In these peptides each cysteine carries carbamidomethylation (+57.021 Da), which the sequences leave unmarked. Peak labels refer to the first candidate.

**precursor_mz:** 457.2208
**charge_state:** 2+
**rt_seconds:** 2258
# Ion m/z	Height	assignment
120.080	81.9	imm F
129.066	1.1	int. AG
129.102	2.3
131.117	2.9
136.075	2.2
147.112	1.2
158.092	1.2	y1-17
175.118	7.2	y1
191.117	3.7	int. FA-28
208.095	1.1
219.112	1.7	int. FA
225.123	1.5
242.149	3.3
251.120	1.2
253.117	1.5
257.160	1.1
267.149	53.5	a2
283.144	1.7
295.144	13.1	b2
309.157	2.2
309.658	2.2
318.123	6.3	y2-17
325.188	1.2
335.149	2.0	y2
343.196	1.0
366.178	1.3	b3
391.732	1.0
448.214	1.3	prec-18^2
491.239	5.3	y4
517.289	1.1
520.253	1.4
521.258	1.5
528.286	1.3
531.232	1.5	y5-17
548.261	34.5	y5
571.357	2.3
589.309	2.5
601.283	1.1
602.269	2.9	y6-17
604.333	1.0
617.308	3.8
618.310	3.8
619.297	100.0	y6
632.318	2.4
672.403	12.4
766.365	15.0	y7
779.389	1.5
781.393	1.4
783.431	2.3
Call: FFAGGVCR (0.99)
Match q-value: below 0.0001 | Protein: Retinol dehydrogenase 12 (RDH12, Q96NR8) | Species: Homo sapiens | Measured neutral mass: 912.427 Da | Order not fixed by the main ion series: G5-V6

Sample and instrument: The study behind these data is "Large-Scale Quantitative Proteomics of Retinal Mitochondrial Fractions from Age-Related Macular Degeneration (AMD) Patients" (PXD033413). The sample under study is from Homo sapiens. Conditions of this sample: material: retinal pigment epithelium, organelle-enriched fraction; clinical group: early AMD (Minnesota Grading System stage 2). Peptides were generated by digestion with trypsin. Which instrument? Orbitrap Fusion Lumos.